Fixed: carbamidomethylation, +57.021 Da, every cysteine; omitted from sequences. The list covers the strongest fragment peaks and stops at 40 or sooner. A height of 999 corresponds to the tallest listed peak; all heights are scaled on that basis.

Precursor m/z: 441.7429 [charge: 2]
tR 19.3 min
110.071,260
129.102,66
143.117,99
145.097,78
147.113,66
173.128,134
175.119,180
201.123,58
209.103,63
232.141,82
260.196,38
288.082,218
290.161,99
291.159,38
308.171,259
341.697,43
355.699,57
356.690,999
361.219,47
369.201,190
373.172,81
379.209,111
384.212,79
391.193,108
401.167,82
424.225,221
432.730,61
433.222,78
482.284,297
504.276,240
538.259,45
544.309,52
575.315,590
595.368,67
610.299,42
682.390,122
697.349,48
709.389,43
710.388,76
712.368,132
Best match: GLHAITDR [99%]
Modifications: none; Precursor mass error: -0.8 ppm; Backbone bonds with an ion: 5 of 7; Residues whose order the peaks leave open: G1-L2, T6-D7
Annotated peaks:
mz,ion
175.119,y1
391.193,y3
504.276,y4
575.315,y5
712.368,y6
356.690,y6²⁺
308.171,b3
379.209,b4
290.161,b3-H2O
143.117,a2
209.103,int HA
110.071,imm. H

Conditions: Fragment ions were generated by HCD. Source: synthetic peptides.